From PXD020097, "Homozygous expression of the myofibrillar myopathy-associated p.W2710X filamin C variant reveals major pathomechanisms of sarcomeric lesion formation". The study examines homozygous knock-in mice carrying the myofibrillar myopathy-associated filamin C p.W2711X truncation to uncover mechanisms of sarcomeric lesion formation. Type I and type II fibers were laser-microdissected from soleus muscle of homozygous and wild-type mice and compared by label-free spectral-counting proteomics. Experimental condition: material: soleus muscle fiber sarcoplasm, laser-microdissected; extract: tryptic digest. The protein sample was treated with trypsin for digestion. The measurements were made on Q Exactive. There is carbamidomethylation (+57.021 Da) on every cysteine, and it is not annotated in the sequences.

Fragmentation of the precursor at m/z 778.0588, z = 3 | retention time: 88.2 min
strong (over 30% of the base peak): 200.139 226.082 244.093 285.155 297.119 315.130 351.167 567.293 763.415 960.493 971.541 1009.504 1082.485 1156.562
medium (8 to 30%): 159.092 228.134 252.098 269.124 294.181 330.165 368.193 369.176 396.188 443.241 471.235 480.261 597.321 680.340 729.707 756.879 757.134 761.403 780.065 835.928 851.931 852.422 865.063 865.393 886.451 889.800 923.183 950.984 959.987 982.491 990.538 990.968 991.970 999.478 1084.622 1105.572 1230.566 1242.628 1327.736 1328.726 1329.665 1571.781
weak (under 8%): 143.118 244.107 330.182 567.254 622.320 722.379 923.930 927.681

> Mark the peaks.
159.092: Imm-W; 200.139: internal NI-CO; 226.082: b2-H2O; 228.134: internal NI; 244.093: b2; 285.155: internal NAV; 294.181: y2; 297.119: b3-H2O; 315.130: b3; 330.165: internal TVE; 396.188: b4-H2O; 480.261: y3; 567.293: y4; 763.415: y6; 835.928: y14 2+; 886.451: y15 2+; 950.984: y16-H2O 2+; 959.987: y16 2+; 960.493: y16 2+ isotope; 990.538: y8; 1105.572: y9; 1242.628: y10; 1329.665: y11; 1571.781: y13

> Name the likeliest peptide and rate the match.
{"ENAVFTVELSHDNIPVSWFK": "99%"}